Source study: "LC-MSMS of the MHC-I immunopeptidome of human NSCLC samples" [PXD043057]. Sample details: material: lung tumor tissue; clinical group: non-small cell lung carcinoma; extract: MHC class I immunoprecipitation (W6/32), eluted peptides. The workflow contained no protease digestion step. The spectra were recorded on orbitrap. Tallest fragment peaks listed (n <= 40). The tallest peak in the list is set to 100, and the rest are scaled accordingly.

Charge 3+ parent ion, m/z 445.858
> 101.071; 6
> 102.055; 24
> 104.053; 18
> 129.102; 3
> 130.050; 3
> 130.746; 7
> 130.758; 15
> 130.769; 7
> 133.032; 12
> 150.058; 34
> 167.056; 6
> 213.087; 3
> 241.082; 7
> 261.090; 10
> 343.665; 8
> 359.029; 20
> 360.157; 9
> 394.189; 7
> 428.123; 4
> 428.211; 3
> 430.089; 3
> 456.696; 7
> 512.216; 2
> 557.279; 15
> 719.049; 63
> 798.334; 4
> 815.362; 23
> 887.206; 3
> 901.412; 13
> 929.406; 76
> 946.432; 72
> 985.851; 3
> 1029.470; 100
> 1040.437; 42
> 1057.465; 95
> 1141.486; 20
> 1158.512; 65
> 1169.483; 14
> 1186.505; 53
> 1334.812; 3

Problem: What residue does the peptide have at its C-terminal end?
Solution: That is methionine (M).

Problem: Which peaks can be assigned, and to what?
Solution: imm Q = 101.071, imm E = 102.055, imm M = 104.053, y1+ = 150.058, y2-H2O+ = 261.090, b5++ = 343.665, b7-NH3++ = 456.696, b4+ = 557.279, b6-NH3+ = 798.334, b6+ = 815.362, a7+ = 901.412, b7+ = 929.406, a8+ = 1029.470, b8-NH3+ = 1040.437, b8+ = 1057.465, a9+ = 1158.512, b9-NH3+ = 1169.483, b9+ = 1186.505

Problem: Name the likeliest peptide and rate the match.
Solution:
1. RERDEENQEM | almost certain, 99%

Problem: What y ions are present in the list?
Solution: y1.

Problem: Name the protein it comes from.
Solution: Nibrin (NBN, O60934), residues 466 to 475.

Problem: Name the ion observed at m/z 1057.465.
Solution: Ion: b8+. m/z: 1057.465. Corresponds to the first 8 residues (RERDEENQ), charge 1+.